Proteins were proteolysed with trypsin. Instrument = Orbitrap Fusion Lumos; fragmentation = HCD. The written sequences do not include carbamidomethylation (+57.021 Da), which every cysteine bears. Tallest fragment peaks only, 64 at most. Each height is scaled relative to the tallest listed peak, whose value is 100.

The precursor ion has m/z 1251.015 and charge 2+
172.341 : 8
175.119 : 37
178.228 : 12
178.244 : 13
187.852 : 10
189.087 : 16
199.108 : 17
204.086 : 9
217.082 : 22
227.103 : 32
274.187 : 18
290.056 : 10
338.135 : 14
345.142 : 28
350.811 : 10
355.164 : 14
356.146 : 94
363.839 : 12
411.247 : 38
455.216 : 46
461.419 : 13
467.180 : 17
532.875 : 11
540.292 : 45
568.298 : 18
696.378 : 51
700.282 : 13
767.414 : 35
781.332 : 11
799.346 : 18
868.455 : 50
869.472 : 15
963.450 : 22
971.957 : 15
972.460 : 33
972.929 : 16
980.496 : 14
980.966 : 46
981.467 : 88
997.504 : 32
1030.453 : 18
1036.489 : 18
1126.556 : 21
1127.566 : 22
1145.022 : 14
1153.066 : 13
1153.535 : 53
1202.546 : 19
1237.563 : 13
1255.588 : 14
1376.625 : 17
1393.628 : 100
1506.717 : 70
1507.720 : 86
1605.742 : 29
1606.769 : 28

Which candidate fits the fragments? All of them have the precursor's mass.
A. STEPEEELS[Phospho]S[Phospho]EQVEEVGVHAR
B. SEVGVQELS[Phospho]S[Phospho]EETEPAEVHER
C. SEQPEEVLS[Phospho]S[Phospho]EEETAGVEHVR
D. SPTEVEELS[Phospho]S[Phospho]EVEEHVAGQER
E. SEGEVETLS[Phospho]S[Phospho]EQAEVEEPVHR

Result: C, SEQPEEVLS[Phospho]S[Phospho]EEETAGVEHVR.

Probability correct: 0.99
Peak identities: y1 = 175.119, a2 = 189.087, b2 = 217.082, y2 = 274.187, int(PEE-18) = 338.135, b3 = 345.142, int(EQP) = 355.164, int(PEE) = 356.146, y3 = 411.247, int(PEEV) = 455.216, y4 = 540.292, int(PEEVL) = 568.298, y6 = 696.378, b6 = 700.282, y7 = 767.414, b7-18 = 781.332, b7 = 799.346, y8 = 868.455, b9-98 = 981.467, y9 = 997.504, y10 = 1126.556, y10 M+1 = 1127.566, y11-18 = 1237.563, y11 = 1255.588